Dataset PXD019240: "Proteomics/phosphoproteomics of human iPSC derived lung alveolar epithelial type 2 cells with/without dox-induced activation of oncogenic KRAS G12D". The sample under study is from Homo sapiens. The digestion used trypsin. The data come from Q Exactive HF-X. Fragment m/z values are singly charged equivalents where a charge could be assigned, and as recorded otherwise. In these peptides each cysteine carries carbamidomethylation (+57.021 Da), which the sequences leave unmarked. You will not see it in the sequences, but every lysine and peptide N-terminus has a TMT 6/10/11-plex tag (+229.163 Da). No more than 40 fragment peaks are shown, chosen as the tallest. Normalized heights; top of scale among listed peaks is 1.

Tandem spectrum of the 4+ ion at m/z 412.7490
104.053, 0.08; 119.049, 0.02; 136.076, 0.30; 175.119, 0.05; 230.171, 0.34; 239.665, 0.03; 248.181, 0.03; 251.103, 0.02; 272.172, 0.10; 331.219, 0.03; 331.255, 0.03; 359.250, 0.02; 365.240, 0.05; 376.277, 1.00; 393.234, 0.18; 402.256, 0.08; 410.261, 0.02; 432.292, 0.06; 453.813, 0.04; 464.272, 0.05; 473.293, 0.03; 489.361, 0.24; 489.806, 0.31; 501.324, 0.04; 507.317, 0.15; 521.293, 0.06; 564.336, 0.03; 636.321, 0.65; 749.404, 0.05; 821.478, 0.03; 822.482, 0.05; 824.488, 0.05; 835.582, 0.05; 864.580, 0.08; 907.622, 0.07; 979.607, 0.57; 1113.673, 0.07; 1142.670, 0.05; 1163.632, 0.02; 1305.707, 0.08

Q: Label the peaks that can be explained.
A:
376.277 y1 +K
507.317 y2 +M
1142.670 y5 +KDY
393.234 b1 +Y
432.292 b3 2+ +IK
489.806 b4 2+ +D
359.250 y1-NH3
365.240 a1
835.582 a3
824.488 p 2+
473.293 internal KD
104.053 immonium M
136.076 immonium Y
230.171 cleaved tag

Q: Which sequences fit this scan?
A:
1. YIKDYMK (99%)

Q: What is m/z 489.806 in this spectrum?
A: The annotation at m/z 489.806 is b4 2+, which stands for the first 4 residues (YIKD), charge 2+.

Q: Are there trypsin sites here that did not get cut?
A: The peptide has 1, after K3.

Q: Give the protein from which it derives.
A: Translationally-controlled tumor protein (TPT1, P13693), residues 91 to 97; the same sequence is also encoded elsewhere (other genes: 1).

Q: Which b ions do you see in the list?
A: b1, b3 and b4.